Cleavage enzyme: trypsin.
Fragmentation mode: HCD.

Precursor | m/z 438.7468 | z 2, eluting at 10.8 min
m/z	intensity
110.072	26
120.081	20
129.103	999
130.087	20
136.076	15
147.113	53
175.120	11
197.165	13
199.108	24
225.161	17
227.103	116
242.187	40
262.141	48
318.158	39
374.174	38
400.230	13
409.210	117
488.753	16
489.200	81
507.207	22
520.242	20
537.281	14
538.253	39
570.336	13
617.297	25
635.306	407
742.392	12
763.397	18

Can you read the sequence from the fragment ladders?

Neutral precursor mass: 875.479 Da, from m/z 438.7468 at charge 2+.

y-ion ladder, read starting at the C-terminus, from H2O plus a proton (19.018):
y1 147.113: +128.095 = K
y2 262.141: +115.028 = D
y3 409.210: +147.069 = F
y4 538.253: +129.043 = E
y5 635.306: +97.053 = P
y6 763.397: +128.091 = K
Intact peptide (MH+) less the final y ion: 113.09 = L/I

The matched peptide reads LKPEFDK and has a calculated mass of 875.475 Da. Caveat: nothing in these steps tells L from I.

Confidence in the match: 99%
Marked peaks: y1-H2O at 129.103 | y5 at 635.306 | y3 at 409.210 | internal PEFD at 489.200 | y1 at 147.113 | y2 at 262.141 | b2 at 242.187 | y5(2+) at 318.158 | y4 at 538.253 | internal PEF at 374.174 | y5-H2O at 617.297 | y4-H2O at 520.242 | imm(F) at 120.081 | y1-NH3 at 130.087 | y6 at 763.397 | b2-NH3 at 225.161